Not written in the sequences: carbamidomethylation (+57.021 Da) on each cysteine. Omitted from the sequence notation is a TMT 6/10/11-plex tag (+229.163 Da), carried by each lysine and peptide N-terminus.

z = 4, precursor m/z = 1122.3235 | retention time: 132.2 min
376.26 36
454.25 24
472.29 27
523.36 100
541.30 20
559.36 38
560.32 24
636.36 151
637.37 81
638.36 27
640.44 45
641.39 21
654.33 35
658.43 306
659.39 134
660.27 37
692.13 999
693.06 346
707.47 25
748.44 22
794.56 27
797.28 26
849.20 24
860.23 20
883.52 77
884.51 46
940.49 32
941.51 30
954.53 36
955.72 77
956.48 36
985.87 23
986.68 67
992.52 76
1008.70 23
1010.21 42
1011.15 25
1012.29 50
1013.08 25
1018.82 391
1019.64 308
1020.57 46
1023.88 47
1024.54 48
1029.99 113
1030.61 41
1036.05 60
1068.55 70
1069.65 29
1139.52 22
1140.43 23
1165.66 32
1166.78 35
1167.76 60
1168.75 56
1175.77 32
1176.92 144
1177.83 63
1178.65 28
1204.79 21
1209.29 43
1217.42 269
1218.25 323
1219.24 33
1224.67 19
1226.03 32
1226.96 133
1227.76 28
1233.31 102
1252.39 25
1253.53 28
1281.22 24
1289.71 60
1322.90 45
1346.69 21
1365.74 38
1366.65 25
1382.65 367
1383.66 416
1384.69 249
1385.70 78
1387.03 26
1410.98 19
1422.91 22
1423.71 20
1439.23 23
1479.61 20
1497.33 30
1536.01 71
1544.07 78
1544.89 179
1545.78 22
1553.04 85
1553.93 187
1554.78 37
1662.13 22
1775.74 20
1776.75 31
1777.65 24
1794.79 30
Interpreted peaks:
376.26: y1 +K
523.36: y2 +F
636.36: y3 +L
707.47: y4 +A
794.56: y5 +S
954.53: y6 +C
1382.65: y10
692.13: y10++
1018.82: y16++
1175.77: y19++ +NTV
472.29: b2 +EL
559.36: b3 +S
658.43: b4 +V
883.52: b6 +PQ
940.49: b7 +G
1165.66: b10 +PGA
1176.92: b22++
1553.04: b29++
454.25: b2-H2O
541.30: b3-H2O
640.44: b4-H2O
1217.42: b23-H2O++
637.37: y3 M+1
641.39: b4-H2O M+1
659.39: b4 M+1
884.51: b6 M+1
ID: ELSVPQGPGAGAESTGEIINNTVPLENSIPGNCCSALFK
P(correct): 90%
Error: +1.9 ppm
Cleavages seen: 16 of 38
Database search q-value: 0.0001
Species: Homo sapiens

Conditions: The sample was taken from Homo sapiens. The digest was prepared with trypsin. Instrument: Orbitrap Fusion Lumos, CID. Low-resolution MS/MS; allow 0.5 m/z on fragment masses.